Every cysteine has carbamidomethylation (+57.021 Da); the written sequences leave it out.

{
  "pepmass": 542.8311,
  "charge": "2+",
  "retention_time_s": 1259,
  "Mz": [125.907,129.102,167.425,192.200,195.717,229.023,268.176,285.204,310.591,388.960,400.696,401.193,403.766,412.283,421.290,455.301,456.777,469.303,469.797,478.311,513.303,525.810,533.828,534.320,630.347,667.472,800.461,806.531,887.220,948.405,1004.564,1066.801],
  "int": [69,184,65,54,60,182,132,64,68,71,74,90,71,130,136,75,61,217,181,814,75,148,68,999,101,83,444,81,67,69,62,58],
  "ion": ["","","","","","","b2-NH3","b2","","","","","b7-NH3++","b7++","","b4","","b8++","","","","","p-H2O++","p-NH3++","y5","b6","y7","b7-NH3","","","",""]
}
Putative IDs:
  KRGLVLRNE 99%
Modified residues: none | Elemental formula: C46H85N17O13 | Calculated mass: 1083.6513 Da | Precursor mass error: -3.3 ppm | Bonds covered: 5 of 8 | Protein's organism: Homo sapiens | Measured neutral mass: 1083.648 Da

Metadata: Sample origin: Homo sapiens. Sample conditions: material: frontal cortex; clinical group: Alzheimer's disease. Digestion of the proteins employed Lys-N. Tandem mass spectra were obtained on Orbitrap Eclipse by means of HCD fragmentation.